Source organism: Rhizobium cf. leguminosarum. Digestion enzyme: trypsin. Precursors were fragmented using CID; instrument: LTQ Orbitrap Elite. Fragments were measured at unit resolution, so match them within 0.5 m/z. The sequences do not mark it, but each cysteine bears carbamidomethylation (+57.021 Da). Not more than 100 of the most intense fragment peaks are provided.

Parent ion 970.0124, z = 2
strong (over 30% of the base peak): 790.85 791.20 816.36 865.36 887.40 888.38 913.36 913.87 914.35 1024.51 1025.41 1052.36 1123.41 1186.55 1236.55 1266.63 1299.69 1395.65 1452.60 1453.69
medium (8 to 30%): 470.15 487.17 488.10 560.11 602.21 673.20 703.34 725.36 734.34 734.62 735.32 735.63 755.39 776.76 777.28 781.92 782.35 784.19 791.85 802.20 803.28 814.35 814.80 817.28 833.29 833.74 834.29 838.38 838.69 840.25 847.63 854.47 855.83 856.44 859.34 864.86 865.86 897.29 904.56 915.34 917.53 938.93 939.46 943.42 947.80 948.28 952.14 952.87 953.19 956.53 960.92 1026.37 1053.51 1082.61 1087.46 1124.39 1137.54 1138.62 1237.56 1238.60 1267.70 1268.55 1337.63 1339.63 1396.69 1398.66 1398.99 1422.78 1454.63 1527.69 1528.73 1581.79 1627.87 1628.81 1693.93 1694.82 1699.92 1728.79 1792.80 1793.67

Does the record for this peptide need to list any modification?
No, none.

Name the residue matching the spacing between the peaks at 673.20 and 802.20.
The match is glutamate (E): gap 129.00, residue mass 129.04.

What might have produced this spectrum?
IPTTMEELHALTDQIVK
Chance of being right: 99%

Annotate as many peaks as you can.
1024.51 [y9], 913.87 [y16++], 887.40 [y8], 1452.60 [b13], 790.85 [b14++], 1025.41 [y9 13C], 1052.36 [b9], 1453.69 [b13 13C], 1395.65 [y12], 1123.41 [b10], 888.38 [y8 13C], 865.36 [y15++], 816.36 [y7], 1236.55 [b11], 1266.63 [y11], 1137.54 [y10], 487.17 [y4], 703.34 [y6], 1396.69 [y12 13C], 1267.70 [y11 13C], 802.20 [b7], 1053.51 [b9 13C], 1124.39 [b10 13C], 897.29 [b8-H2O], 814.35 [y14++], 1138.62 [y10 13C], 1237.56 [b11 13C], 470.15 [y4-NH3], 960.92 [precursor-H2O++], 784.19 [b7-H2O], 803.28 [b7 13C], 673.20 [b6], 602.21 [y5], 817.28 [y7 13C], 1793.67 [b16 13C], 1792.80 [b16], 1337.63 [b12], 1728.79 [y15], 488.10 [y4 13C], 1628.81 [y14 13C], 1627.87 [y14]